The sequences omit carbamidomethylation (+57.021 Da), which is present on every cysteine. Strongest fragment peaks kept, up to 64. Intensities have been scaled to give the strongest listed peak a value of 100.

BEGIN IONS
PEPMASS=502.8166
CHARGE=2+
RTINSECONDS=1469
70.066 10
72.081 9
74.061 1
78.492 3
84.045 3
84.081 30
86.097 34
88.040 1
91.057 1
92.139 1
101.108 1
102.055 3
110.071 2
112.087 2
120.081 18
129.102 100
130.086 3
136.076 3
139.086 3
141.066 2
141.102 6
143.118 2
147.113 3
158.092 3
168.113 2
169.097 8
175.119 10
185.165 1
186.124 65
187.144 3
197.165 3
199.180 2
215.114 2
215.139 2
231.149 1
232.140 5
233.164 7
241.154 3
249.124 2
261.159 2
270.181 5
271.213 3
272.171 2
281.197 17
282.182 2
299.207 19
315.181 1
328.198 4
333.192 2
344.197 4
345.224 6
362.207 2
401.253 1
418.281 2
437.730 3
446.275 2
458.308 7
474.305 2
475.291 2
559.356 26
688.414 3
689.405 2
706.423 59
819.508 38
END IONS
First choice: GKIFTIIGR
How sure: very strong, 99%
Mods: none; Precursor error: +0.8 ppm; Matched intensity: 69%; Backbone bonds with an ion: 8 of 8; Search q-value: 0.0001; Measured neutral mass: 1003.619 Da
Annotation:
74.06,Imm-T
84.08,Imm-K-NH3
86.10,Imm-L/I
101.11,Imm-K
112.09,Imm-R-NH3
120.08,Imm-F
158.09,y1-NH3
168.11,b2-H2O
169.10,b2-NH3
175.12,y1
186.12,b2
187.14,int. TI-CO
215.11,y2-NH3
215.14,int. TI
232.14,y2
233.16,int. IF-CO
249.12,int. FT
261.16,int. IF
271.21,a3
281.20,b3-H2O
282.18,b3-NH3
299.21,b3
328.20,y3-NH3
344.20,int. IFT-H2O
345.22,y3
362.21,int. IFT
401.25,y7-H2O++
418.28,a4
446.28,b4
458.31,y4
474.31,y8++
475.29,int. IFTI
559.36,y5
688.41,y6-H2O
706.42,y6
819.51,y7

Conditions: The sample comes from Roseburia intestinalis L1-82. For digestion, trypsin was used. The instrument in this experiment was Q Exactive; ions were fragmented by HCD.